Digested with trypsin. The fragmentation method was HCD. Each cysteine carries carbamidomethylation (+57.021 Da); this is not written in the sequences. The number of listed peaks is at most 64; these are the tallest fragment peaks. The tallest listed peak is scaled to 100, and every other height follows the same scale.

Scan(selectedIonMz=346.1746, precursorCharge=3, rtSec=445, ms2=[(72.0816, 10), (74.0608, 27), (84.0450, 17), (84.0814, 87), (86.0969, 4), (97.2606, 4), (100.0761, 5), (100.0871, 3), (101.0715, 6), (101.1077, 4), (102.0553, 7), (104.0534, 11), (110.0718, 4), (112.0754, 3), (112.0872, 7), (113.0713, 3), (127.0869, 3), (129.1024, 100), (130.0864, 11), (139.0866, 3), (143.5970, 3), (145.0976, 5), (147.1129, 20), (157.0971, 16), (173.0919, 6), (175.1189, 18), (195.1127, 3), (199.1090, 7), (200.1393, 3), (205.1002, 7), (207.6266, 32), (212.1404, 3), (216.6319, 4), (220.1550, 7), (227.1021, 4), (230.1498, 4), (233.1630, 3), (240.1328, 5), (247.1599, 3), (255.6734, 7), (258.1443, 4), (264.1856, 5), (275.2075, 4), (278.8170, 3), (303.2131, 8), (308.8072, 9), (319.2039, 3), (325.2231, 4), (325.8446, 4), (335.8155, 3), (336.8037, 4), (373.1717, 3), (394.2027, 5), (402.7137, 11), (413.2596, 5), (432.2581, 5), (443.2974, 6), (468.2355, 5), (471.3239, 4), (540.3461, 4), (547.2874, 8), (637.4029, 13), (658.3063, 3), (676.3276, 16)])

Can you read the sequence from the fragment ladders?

The precursor is at m/z 346.1746, its charge is 3+, and its neutral mass is 1035.502 Da.

y series, C-terminal residue first, counted from water plus a proton (19.018):
y1 175.1189: +156.1011 = R
y2 303.2131: +128.0942 = K
y3 432.2581: +129.0450 = E
y4 547.2874: +115.0293 = D
y5 676.3276: +129.0402 = E
Delta mass, final y ion to intact peptide (MH+): 360.18 = an unassigned stretch

So far the sequence reads (360.18 Da)EDEKR, with masses in place of the unread parts.

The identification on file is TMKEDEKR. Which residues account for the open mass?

360.18 Da is TMK, whose residues add up to 360.183.
The whole peptide comes to 1035.502 Da, against 1035.502 measured.

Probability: 99%
Annotation:
y1: 175.1189
y2: 303.2131
y3: 432.2581
y3++: 216.6319
y4: 547.2874
y5: 676.3276
y6++: 402.7137
y7++: 468.2355
y2-NH3++: 143.5970
y3-H2O++: 207.6266
y6-NH3++: 394.2027
a1: 74.0608
a2: 205.1002
KED internal: 373.1717
imm(E-H2O): 84.0450
imm(K-NH3): 84.0814
imm(K): 101.1077
imm(E): 102.0553
imm(M): 104.0534
imm(R-NH3): 112.0872